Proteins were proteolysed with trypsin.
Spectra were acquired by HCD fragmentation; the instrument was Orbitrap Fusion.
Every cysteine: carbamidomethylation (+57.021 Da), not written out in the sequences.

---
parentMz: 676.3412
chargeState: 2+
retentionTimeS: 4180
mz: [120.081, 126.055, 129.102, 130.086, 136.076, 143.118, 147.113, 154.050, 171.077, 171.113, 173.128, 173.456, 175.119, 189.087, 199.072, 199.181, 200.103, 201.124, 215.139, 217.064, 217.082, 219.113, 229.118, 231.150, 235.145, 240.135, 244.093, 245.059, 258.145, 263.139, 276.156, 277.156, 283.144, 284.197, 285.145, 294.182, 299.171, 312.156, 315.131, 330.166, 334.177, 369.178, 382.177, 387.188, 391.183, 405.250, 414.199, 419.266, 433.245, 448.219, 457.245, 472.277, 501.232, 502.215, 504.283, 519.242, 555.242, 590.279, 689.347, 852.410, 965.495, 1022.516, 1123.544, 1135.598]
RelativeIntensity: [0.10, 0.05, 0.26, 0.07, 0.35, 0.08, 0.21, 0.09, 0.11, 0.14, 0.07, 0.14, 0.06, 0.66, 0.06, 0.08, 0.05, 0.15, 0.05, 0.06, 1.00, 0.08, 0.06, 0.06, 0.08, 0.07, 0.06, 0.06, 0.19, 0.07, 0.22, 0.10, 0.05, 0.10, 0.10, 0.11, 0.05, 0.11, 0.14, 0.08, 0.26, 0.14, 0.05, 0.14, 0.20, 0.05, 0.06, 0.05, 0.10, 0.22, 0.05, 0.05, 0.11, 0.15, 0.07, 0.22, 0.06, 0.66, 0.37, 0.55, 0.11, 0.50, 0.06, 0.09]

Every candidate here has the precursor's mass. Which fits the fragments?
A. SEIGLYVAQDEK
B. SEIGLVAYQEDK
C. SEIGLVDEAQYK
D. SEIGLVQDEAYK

Pick A, SEIGLYVAQDEK.

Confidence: 0.99
Peak annotations: 147.113 (y1) | 276.156 (y2) | 391.183 (y3) | 519.242 (y4) | 590.279 (y5) | 689.347 (y6) | 852.410 (y7) | 965.495 (y8) | 1022.516 (y9) | 1135.598 (y10) | 217.082 (b2) | 330.166 (b3) | 387.188 (b4) | 129.102 (y1-H2O) | 130.086 (y1-NH3) | 258.145 (y2-H2O) | 501.232 (y4-H2O) | 502.215 (y4-NH3) | 199.072 (b2-H2O) | 312.156 (b3-H2O) | 369.178 (b4-H2O) | 189.087 (a2) | 143.118 (int. IG-CO) | 171.113 (int. IG) | 200.103 (int. AQ) | 235.145 (int. YV-CO) | 244.093 (int. QD) | 263.139 (int. YV) | 277.156 (int. LY) | 284.197 (int. IGL) | 299.171 (int. VAQ) | 315.131 (int. AQD) | 334.177 (int. GLY) | 414.199 (int. VAQD) | 433.245 (int. GLYV) | 136.076 (immonium Y)